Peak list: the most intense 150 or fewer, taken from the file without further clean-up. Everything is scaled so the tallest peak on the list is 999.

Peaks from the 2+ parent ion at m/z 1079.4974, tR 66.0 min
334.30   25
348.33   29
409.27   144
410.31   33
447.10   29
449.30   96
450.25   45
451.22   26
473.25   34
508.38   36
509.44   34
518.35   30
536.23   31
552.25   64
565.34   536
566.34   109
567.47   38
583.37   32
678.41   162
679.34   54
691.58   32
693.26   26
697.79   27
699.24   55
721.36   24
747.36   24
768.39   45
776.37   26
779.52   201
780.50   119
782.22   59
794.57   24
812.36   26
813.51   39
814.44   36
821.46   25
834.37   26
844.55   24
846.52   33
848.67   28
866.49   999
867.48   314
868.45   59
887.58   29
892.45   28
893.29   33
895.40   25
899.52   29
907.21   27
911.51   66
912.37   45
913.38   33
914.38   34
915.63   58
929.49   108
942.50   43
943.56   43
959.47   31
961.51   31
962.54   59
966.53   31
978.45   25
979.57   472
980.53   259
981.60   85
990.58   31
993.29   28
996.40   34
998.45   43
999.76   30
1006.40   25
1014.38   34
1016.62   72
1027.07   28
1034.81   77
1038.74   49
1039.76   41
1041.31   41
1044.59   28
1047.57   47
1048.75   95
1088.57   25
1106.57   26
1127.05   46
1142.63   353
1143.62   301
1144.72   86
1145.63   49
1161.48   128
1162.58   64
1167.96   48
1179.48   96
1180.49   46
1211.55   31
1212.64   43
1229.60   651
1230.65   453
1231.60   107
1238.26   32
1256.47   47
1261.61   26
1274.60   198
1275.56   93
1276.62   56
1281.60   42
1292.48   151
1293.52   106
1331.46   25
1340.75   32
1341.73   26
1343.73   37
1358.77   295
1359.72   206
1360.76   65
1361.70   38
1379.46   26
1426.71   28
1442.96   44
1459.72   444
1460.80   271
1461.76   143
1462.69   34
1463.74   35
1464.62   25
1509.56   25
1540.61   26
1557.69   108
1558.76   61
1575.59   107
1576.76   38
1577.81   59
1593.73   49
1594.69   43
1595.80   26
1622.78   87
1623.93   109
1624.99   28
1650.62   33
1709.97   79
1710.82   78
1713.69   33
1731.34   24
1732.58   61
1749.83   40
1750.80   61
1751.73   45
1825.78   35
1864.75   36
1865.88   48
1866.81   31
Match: FADDSYTESYISTIGVDFK
Estimated probability: 99%
Not ruled out: none
Calculated monoisotopic mass: 2156.9790 Da
Intensity explained: 66%
Cleavages seen: 14 of 18
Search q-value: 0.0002
Neutral mass: 2156.980 Da
Residues the ladder does not order: F1-D3, G15-V16, F18-K19
Fragment assignments:
b_3	334.30
y_3	409.27
y_3 iso1	410.31
b_4	449.30
b_5	536.23
y_5	565.34
y_5 iso1	566.34
y_6	678.41
y_6 iso1	679.34
b_6	699.24
y_7	779.52
y_7 iso1	780.50
y_8	866.49
y_8 iso1	867.48
b_8	929.49
y_9-NH3	962.54
y_9	979.57
y_9 iso1	980.53
b_9-H2O	998.45
y_10	1142.63
y_10 iso1	1143.62
b_10-H2O	1161.48
b_10-H2O iso1	1162.58
b_10	1179.48
b_10 iso1	1180.49
y_11-NH3	1212.64
y_11	1229.60
y_11 iso1	1230.65
b_11-H2O	1274.60
b_11-H2O iso1	1275.56
b_11	1292.48
b_11 iso1	1293.52
y_12-H2O	1340.75
y_12	1358.77
y_12 iso1	1359.72
y_13	1459.72
y_13 iso1	1460.80
b_14-H2O	1575.59
b_14-H2O iso1	1576.76
b_14	1593.73
b_14 iso1	1594.69
y_14	1622.78
y_14 iso1	1623.93
b_16	1749.83
b_17	1864.75
b_17 iso1	1865.88

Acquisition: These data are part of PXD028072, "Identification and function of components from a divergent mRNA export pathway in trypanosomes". The sample analysed here came from Trypanosoma cruzi Dm28c. Recorded for this sample: strain: Dm28c; genotype: wild type. enzyme=trypsin. Measured on LTQ Orbitrap XL ETD. Fragment tolerance: 0.5 m/z.